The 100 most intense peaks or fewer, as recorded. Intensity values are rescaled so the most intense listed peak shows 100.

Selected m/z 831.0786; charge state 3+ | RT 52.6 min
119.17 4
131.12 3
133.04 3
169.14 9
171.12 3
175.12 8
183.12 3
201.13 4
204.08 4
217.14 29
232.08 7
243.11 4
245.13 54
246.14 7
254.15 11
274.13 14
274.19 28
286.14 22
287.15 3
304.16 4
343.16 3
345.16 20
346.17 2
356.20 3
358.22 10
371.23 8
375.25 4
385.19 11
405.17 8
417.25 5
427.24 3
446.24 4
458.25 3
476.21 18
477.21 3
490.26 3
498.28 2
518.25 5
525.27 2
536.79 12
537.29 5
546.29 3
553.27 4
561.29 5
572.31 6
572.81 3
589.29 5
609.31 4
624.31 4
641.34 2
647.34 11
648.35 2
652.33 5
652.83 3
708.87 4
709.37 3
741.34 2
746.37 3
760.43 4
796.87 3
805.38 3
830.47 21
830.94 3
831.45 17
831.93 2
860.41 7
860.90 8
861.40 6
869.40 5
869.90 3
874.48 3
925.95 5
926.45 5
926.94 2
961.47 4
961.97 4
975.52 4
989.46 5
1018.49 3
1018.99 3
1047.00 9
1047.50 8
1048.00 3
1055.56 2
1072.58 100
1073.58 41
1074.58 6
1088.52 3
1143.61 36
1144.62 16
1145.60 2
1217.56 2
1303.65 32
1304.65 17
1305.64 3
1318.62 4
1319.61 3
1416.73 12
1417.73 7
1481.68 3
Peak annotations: 175.12 y1, 274.19 y2, 446.24 y4, 609.31 y5, 746.37 y6, 860.41 y7, 989.46 y8, 1088.52 y9, 1217.56 y10, 1318.62 y11, 1481.68 y12, 741.34 y12²⁺, 805.38 y13²⁺, 869.40 y14²⁺, 925.95 y15²⁺, 961.47 y16²⁺, 1018.49 y17²⁺, 1047.00 y18²⁺, 171.12 b2, 286.14 b3, 641.34 b7, 796.87 y13-NH3²⁺, 860.90 y14-NH3²⁺, 553.27 b6-NH3, 624.31 b7-NH3, 243.11 GNA internal, 343.16 VEN internal, 356.20 IGNA internal, 287.15 b3 13C, 861.40 y14-NH3²⁺ 13C, 869.90 y14²⁺ 13C, 926.45 y15²⁺ 13C, 926.94 y15²⁺ 13C2, 961.97 y16²⁺ 13C, 1018.99 y17²⁺ 13C, 1047.50 y18²⁺ 13C, 1048.00 y18²⁺ 13C2
Likeliest peptide: IGDIGNAIQQYTEVENHYGDVR
Confidence in the match: 99%
Close rivals: nothing close
Modifications: none; Chemical formula: C107H163N31O38; Explained intensity: 23%; Neutral mass: 2490.214 Da; Stretches of unproven order: I1-G2, G19-D20

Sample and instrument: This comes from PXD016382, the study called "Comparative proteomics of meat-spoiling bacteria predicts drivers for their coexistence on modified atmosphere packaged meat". Sample conditions: material: bacterial cells; medium: meat simulation medium; time: exponential growth phase. Digested with trypsin. For these measurements the instrument was Q Exactive HF-X and fragmentation was done by HCD.